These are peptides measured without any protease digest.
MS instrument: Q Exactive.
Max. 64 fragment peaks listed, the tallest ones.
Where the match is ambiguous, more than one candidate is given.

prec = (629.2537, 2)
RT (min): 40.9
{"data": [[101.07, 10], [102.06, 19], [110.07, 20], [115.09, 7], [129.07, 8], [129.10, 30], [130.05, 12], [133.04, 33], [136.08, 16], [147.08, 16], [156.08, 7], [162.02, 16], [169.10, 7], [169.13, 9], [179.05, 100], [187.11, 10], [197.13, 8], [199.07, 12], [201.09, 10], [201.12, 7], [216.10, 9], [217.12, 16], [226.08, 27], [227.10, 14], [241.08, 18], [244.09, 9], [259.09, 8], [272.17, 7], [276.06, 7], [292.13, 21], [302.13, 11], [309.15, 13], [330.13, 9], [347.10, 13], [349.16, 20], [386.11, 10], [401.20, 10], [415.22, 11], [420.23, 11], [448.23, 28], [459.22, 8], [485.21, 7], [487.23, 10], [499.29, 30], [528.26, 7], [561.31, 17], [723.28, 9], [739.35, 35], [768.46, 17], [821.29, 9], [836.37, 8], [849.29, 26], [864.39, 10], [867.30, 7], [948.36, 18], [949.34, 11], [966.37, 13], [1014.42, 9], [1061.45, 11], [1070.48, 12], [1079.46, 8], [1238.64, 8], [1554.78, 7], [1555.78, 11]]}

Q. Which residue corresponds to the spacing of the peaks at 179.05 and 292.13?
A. A gap of 113.08 fits leucine or isoleucine (L/I), residue mass 113.08.

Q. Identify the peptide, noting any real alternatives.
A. ENC[Carbamidomethyl]DPNHVIC[Carbamidomethyl], probability 0.99

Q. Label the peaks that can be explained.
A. y1 = 179.05; y2 = 292.13; y4 = 528.26; y6 = 739.35; y8 = 1014.42; b2 = 244.09; b7 = 867.30; b8 = 966.37; b9 = 1079.46; y7-H2O = 836.37; b2-H2O = 226.08; b3-H2O = 386.11; b7-H2O = 849.29; b8-H2O = 948.36; b8-NH3 = 949.34; b9-H2O = 1061.45; a1 = 102.06; a2 = 216.10; int PNH = 349.16; int PNHV = 448.23; int PNHVI = 561.31; immonium H = 110.07; immonium C(cam) = 133.04

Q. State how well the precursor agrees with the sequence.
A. Theoretical m/z = 629.2530, thus error = +1.1 ppm.

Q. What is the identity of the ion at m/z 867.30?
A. At m/z 867.30: b7, corresponding to the first 7 residues (ENCDPNH), charge 1+.

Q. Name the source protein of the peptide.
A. Sulfotransferase (Sult6b2, B7ZWN4), residues 225 to 234.